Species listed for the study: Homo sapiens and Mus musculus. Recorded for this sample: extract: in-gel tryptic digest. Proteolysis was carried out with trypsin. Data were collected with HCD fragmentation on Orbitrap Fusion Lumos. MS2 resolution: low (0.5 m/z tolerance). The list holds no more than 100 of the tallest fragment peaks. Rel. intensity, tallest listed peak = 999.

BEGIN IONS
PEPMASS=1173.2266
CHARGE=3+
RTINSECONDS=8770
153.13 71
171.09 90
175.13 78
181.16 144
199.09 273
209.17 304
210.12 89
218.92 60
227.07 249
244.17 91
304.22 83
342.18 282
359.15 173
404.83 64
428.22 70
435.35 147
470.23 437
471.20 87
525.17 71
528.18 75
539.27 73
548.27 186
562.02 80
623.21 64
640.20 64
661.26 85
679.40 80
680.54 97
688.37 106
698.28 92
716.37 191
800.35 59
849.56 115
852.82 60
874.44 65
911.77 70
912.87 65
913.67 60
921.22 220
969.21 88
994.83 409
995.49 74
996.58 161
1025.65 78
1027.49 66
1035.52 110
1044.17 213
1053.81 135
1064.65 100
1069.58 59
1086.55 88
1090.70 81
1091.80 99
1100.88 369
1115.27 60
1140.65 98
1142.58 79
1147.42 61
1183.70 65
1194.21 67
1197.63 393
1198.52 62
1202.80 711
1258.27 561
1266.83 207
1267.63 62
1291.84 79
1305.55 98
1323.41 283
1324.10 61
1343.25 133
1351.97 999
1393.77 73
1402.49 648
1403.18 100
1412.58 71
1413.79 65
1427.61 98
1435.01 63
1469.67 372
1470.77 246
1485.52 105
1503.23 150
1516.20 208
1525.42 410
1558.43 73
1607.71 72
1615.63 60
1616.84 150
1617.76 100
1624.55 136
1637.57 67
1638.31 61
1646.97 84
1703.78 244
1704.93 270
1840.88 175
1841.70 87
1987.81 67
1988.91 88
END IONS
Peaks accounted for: none
Suggested sequence: unknown